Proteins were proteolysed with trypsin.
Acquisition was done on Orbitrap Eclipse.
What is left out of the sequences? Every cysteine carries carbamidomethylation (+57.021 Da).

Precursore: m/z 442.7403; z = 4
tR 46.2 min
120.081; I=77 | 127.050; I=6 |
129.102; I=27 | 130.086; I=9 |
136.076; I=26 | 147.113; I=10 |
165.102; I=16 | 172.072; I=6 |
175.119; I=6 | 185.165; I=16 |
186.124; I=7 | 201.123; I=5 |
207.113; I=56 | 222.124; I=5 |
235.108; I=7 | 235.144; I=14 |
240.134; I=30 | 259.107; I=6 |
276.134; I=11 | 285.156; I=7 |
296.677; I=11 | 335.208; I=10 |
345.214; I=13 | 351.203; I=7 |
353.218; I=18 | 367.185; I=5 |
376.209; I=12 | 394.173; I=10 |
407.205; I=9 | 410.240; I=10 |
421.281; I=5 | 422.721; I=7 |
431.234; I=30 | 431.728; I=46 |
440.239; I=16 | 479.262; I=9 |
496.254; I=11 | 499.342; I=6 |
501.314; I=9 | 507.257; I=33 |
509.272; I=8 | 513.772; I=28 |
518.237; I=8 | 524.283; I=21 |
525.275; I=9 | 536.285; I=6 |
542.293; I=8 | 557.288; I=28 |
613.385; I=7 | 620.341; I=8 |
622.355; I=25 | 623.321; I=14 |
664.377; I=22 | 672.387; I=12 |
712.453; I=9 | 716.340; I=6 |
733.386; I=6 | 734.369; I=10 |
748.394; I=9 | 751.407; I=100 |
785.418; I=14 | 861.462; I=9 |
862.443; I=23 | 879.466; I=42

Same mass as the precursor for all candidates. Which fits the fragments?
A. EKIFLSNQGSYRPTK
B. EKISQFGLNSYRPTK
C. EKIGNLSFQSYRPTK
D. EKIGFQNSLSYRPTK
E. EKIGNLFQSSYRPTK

C, EKIGNLSFQSYRPTK.

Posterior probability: 0.99
Peak assignments:
* 751.407 = y6
* 120.081 = immonium F
* 207.113 = internal SF-CO
* 431.728 = y7-NH3++
* 879.466 = y7
* 431.234 = y7-H2O++
* 240.134 = b2-H2O
* 557.288 = y9++
* 513.772 = y8++
* 129.102 = y1-H2O
* 136.076 = immonium Y
* 862.443 = y7-NH3
* 664.377 = y5
* 524.283 = b5-H2O
* 353.218 = b3-H2O
* 440.239 = y7++
* 345.214 = y3
* 376.209 = y6++
* 276.134 = internal FQ
* 410.240 = b4-H2O
* 147.113 = y1
* 861.462 = y7-H2O
* 130.086 = y1-NH3
* 501.314 = y4
* 407.205 = internal SYR
* 509.272 = b9++
* 542.293 = b5
* 235.108 = internal SF
* 285.156 = internal IGN
* 172.072 = internal GN
* 201.123 = internal LS